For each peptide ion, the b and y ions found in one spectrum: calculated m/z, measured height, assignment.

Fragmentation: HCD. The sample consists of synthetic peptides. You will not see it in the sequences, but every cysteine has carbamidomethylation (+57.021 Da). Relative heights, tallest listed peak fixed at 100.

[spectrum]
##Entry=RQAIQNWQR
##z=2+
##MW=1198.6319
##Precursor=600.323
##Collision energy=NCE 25
175.1190 (100) <y1+>
285.1670 (12) <b2+>
303.1775 (9) <y2+>
356.1985 (16) <b6++>
356.2041 (16) <b3+>
449.2381 (16) <b7++>
469.2881 (29) <b4+>
489.2568 (10) <y3+>
513.2674 (16) <b8++>
597.3467 (34) <b5+>
603.2997 (9) <y4+>
711.3896 (57) <b6+>
731.3583 (9) <y5+>
844.4424 (14) <y6+>
897.4689 (46) <b7+>
915.4796 (21) <y7+>
1025.5276 (83) <b8+>
1043.5381 (99) <y8+>

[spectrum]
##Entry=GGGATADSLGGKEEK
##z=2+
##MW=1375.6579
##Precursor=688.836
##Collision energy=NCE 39
115.0502 (13) <b2+>
147.1128 (27) <y1+>
172.0717 (85) <b3+>
243.1088 (39) <b4+>
276.1554 (17) <y2+>
344.1565 (16) <b5+>
405.1980 (12) <y3+>
517.2617 (11) <y10++>
533.2930 (16) <y4+>
590.3144 (27) <y5+>
647.3359 (100) <y6+>
760.4199 (31) <y7+>
847.4520 (80) <y8+>
962.4789 (82) <y9+>
1033.5160 (76) <y10+>
1134.5637 (54) <y11+>

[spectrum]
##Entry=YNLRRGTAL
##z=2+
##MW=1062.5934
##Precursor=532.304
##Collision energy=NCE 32
132.1019 (68) <y1+>
203.1390 (68) <y2+>
278.1135 (100) <b2+>
337.2088 (11) <y6++>
352.2036 (43) <b5++>
380.7143 (14) <b6++>
391.1976 (8) <b3+>
393.7509 (31) <y7++>
431.2381 (25) <b7++>
450.7723 (25) <y8++>
466.7567 (65) <b8++>
517.3093 (39) <y5+>
547.2987 (19) <b4+>
786.4944 (6) <y7+>

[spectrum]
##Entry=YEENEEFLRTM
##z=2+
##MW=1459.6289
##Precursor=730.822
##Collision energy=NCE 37
150.0583 (42) <y1+>
251.1060 (28) <y2+>
293.1132 (93) <b2+>
407.2071 (67) <y3+>
520.2912 (56) <y4+>
667.3596 (95) <y5+>
796.4022 (91) <y6+>
925.4448 (77) <y7+>
1039.4877 (74) <y8+>
1168.5303 (100) <y9+>
1297.5729 (52) <y10+>